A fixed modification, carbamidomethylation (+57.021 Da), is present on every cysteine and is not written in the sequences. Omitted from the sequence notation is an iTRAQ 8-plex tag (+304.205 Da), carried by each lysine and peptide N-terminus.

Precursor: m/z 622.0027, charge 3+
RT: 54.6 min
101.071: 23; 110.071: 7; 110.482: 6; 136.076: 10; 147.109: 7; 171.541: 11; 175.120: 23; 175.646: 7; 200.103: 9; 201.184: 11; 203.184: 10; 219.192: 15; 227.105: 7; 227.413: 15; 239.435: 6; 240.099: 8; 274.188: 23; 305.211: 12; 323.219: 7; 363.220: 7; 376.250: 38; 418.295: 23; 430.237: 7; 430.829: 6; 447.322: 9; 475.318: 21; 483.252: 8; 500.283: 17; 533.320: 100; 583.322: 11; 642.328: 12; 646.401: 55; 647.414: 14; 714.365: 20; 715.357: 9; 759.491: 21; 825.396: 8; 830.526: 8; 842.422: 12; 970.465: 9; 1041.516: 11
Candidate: LDLIAQQM(+15.99)MPEVR
Reliability: 60%
Runners-up: LDLIAQQMM(+15.99)PEVR, probability 40%
The peaks do not settle the modification site.
Taxon: Capra hircus
Neutral mass: 1862.986 Da
Labelled peaks for the first candidate: 533.320: b2; 646.401: b3; 418.295: b1; 175.120: y1; 101.071: imm(Q); 274.188: y2; 759.491: b4; 500.283: y4; 842.422: y7-CH4SO; 305.211: tag ion; 1041.516: y9-CH4SO; 715.357: y12-NH3(2+); 200.103: internal AQ; 830.526: b5; 483.252: y4-NH3

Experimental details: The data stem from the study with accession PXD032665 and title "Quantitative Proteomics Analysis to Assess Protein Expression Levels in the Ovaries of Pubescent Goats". Organism: Capra hircus. Sample details: strain: Anhui white goat; material: ovary; itraq mix: prepubertal and pubertal ovaries. Protease: trypsin. The instrument used was Q Exactive HF.